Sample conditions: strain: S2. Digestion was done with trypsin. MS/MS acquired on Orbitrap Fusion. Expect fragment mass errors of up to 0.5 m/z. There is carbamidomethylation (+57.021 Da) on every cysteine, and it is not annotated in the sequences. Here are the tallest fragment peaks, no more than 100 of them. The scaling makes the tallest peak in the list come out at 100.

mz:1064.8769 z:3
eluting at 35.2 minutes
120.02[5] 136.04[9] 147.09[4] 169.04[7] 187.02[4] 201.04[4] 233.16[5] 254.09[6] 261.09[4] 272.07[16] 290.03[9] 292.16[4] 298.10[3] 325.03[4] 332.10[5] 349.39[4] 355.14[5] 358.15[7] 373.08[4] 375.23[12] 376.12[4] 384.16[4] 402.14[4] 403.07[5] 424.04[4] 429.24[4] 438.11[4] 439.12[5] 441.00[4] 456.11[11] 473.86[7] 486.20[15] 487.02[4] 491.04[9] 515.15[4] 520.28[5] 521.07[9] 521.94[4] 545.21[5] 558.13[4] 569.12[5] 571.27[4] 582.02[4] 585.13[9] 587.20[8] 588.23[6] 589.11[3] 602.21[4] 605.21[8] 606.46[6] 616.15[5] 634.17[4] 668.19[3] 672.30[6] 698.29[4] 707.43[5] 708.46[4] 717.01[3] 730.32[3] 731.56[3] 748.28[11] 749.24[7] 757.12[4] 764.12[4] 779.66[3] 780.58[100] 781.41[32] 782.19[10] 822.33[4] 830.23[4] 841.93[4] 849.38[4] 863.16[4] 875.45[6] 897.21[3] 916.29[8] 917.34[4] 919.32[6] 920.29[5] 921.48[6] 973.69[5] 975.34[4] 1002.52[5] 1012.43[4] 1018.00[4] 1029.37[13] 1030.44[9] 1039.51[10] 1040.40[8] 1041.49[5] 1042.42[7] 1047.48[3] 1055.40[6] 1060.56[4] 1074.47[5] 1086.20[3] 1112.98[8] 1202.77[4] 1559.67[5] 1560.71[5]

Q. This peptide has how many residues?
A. Residue count: 29.

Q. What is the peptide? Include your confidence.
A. MSAITTPGTSIEYPAIPPYYPIMLVHMAK
Est. probability: 0.99
Other contenders: -

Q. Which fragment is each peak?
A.
136.04  immonium Y
147.09  y1
272.07  b3-H2O
290.03  b3
332.10  y3-NH3
375.23  a4
403.07  b4
486.20  y4
487.02  y4 13C
585.13  y5
587.20  b6-H2O
605.21  b6
698.29  y6
780.58  y13++
1002.52  y17++
1039.51  y9
1040.40  y9 13C
1042.42  b11-H2O
1060.56  b11
1559.67  y13
1560.71  y13 13C

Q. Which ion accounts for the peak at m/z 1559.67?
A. m/z 1559.67 is assigned as y13, that is, the last 13 residues (PPYYPIMLVHMAK), charge 1+.

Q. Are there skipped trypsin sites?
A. Missed sites: 0.

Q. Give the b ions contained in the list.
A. b3, b4, b6 and b11.

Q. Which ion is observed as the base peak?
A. m/z 780.58 is assigned as y13++, that is, the last 13 residues (PPYYPIMLVHMAK), charge 2+.